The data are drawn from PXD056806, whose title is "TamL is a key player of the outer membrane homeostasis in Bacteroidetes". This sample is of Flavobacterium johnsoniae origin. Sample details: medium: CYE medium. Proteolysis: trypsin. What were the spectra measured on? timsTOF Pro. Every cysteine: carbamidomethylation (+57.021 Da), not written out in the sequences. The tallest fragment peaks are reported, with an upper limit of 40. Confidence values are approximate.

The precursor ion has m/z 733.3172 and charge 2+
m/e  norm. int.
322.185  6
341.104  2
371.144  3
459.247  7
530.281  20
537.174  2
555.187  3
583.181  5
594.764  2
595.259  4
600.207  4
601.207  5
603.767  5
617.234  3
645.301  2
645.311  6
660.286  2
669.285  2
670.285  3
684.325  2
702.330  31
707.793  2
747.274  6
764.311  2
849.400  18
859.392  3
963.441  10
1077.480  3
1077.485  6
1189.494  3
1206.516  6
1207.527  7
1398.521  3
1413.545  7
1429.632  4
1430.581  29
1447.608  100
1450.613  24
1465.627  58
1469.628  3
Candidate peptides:
  QMENNFGDAHFR: 99%
Mods: none
Calculated monoisotopic mass: 1464.6204 Da
Mass error: -0.4 ppm
Share of listed intensity explained: 51%
Bond coverage: 10 of 11
Protein: Porin (SAMN05444388_101124, A0A1M5FVJ1)
Residues: 170-181
Protein's organism: Flavobacterium johnsoniae
Precursor neutral mass: 1464.620 Da
Termini: one end was not made by the enzyme
Order not fixed by the main ion series: F11-R12
Fragment ions: 1465.627 precursor+ | 702.330 y6+ | 530.281 y4+ | 849.400 y7+ | 963.441 y8+ | 1207.527 y10+ isotope | 459.247 y3+ | 747.274 b6-NH3+ | 645.311 y5+ | 322.185 y2+ | 1206.516 y10+ | 1077.485 y9+ | 603.767 y10++ | 595.259 y10-NH3++ | 600.207 b5-NH3+ | 617.234 b5+ | 1189.494 y10-NH3+ | 669.285 y11++ | 684.325 y6-H2O+ | 594.764 y10-H2O++ | 660.286 y11-H2O++ | 764.311 b6+